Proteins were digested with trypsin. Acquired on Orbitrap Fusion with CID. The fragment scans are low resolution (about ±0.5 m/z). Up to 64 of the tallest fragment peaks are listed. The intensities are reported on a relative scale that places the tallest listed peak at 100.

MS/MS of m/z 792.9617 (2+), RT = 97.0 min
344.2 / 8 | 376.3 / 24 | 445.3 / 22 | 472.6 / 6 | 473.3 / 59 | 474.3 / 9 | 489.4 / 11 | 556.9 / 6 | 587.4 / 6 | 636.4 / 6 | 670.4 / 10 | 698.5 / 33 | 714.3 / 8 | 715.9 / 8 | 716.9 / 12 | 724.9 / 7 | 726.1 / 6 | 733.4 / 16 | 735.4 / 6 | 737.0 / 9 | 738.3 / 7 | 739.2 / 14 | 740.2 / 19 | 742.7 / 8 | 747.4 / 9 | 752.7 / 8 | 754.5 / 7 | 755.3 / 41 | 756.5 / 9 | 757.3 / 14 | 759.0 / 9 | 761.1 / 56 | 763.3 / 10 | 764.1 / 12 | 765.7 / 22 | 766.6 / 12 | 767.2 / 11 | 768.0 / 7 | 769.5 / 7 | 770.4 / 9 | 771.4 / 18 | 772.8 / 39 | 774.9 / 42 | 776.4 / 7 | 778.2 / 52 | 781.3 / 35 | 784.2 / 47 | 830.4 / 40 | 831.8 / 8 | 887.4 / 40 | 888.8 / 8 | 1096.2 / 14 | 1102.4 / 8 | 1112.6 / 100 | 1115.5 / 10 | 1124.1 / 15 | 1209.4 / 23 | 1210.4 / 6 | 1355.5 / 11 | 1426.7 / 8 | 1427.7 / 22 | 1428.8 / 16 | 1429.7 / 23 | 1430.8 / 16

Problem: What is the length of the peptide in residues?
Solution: 11 amino acid residues.

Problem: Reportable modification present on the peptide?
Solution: Yes, as follows: a TMT 6/10/11-plex tag on the N-terminus and a TMT 6/10/11-plex tag on K11.

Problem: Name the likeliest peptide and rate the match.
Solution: [TMT6plex]-GGEPQGPPFIK[TMT6plex], 99%

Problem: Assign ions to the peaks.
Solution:
344.2	b2
376.3	y1
445.3	a3
473.3	b3
474.3	b3 M+1
489.4	y2
556.9	y8++
636.4	y3
698.5	b5
733.4	y4
738.3	b6-NH3
755.3	b6
756.5	b6 M+1
784.2	precursor-H2O++
830.4	y5
887.4	y6
1112.6	y8
1209.4	b10
1210.4	b10 M+1

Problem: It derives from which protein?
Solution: Epiplakin (EPPK1, P58107), residues 474 to 484.